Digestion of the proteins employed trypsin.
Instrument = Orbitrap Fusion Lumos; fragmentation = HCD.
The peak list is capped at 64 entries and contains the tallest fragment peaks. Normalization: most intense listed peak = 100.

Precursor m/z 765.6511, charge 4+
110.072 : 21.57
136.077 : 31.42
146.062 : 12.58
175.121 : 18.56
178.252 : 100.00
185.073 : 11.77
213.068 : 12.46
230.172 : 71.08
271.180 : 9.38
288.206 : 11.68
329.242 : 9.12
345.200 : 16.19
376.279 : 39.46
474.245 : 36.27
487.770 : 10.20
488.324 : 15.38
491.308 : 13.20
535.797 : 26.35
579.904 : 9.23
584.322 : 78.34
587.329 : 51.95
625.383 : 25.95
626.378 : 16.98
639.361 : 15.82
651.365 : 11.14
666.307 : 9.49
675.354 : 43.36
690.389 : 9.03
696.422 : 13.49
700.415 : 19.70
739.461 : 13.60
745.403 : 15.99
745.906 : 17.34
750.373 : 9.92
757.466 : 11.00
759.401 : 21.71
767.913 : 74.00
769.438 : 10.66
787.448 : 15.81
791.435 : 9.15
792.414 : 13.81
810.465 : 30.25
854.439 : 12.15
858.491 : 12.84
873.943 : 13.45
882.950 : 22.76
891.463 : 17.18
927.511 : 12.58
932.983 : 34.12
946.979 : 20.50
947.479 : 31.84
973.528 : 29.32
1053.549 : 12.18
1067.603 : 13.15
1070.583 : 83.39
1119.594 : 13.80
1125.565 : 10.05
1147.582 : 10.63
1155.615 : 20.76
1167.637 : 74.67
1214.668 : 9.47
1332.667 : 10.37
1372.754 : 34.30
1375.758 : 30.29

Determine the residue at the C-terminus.
The residue is arginine (R).

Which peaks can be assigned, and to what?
{"175.121": "y1", "288.206": "y2", "488.324": "y4", "625.383": "y5", "696.422": "y6", "810.465": "y7", "973.528": "y8", "1070.583": "y9", "535.797": "y9^2", "1167.637": "y10", "584.322": "y10^2", "345.200": "b1", "474.245": "b2", "587.329": "b3", "700.415": "b4", "787.448": "b5", "858.491": "b6", "675.354": "b10^2", "759.401": "b12^2", "854.439": "b13^2", "882.950": "b14^2", "946.979": "b15^2", "1125.565": "b18^2", "271.180": "y2-NH3", "1053.549": "y9-NH3", "769.438": "b5-H2O", "1332.667": "b10-NH3", "873.943": "b14-H2O^2", "110.072": "imm(H)", "136.077": "imm(Y)", "230.172": "tag ion", "947.479": "b15^2 iso1"}

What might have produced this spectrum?
- (+229.16)-DEILSAGYRDPAW(+3.99)GQPPYNAHTVLR: 0.90